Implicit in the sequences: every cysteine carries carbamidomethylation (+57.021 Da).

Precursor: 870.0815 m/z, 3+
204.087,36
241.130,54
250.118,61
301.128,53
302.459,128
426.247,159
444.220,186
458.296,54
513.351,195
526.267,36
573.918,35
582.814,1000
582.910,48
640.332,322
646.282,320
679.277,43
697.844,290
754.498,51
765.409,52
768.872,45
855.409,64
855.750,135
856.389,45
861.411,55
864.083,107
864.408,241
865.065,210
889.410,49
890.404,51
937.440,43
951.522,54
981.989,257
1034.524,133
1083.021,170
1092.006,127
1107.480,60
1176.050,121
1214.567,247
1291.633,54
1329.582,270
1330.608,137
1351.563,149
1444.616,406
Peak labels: 426.25 (y4) | 526.27 (y11++) | 582.81 (y12++ +L) | 640.33 (y13++ +D) | 697.84 (y14++ +D) | 981.99 (y20++) | 1083.02 (y22++ +SD) | 1176.05 (y24++ +AD) | 444.22 (b4) | 646.28 (b6 +SD) | 889.41 (b9 +VSG) | 1214.57 (b12 +PLD) | 1329.58 (b13 +D) | 1444.62 (b14 +D) | 856.39 (b17++ +LGP) | 1092.01 (b22++) | 765.41 (y7-H2O) | 1034.52 (y11-NH3) | 241.13 (b2-NH3) | 861.41 (a9) | 864.08 (parent-H2O+++) | 864.41 (parent-NH3+++)
Candidate peptides: {"TRADSDVSGPLDDDLGPGGNSRPGPR": 0.90}
Modified residues: none
Mass error: -1.8 ppm
Explained intensity: 73%
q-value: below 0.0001
Residues the ladder does not order: T1-R2, A3-D4, S5-D6, V7-G9, P10-D12, G16-P17, G18-R22, P23-R26

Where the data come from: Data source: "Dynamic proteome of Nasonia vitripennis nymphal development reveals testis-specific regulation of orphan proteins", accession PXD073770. Sample origin: Nasonia vitripennis. enzyme=trypsin. Instrument = Q Exactive HF.